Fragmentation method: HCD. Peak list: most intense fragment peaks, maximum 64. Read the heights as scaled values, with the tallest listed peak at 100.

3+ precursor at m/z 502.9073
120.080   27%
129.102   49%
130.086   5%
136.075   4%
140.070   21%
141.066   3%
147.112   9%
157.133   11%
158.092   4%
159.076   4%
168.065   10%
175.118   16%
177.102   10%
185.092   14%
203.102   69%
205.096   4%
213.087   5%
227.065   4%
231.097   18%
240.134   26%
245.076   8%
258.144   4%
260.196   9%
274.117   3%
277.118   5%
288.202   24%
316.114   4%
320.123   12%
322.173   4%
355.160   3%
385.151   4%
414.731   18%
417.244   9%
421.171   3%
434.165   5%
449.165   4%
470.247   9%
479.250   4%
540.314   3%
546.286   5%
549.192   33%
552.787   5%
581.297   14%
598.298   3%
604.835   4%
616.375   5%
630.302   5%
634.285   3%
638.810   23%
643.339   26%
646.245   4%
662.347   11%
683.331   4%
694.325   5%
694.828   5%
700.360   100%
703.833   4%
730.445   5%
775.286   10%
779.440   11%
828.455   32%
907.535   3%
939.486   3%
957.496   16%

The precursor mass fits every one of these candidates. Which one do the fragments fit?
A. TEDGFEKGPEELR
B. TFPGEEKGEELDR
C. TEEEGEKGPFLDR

Option: A; peptide: TEDGFEKGPEELR.

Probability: 99%
Fragment annotation:
imm. F: 120.08
y1-17: 158.09
y1: 175.12
internal-GF-28: 177.10
a2: 203.10
internal-GF: 205.10
b2-18: 213.09
internal-ED-18: 227.07
b2: 231.10
internal-EK-18: 240.13
internal-ED: 245.08
internal-EK: 258.14
internal-FE: 277.12
y2: 288.20
internal-DGF: 320.12
y5^2: 322.17
y7^2: 414.73
y3: 417.24
internal-EDGF: 449.17
y8-18^2: 470.25
y8^2: 479.25
y4: 546.29
y9^2: 552.79
y10^2: 581.30
y11-17^2: 630.30
y11^2: 638.81
y5: 643.34
y6-17: 683.33
y12-18^2: 694.33
y12-18^2 isotope: 694.83
y6: 700.36
y7: 828.46
y8-18: 939.49
y8: 957.50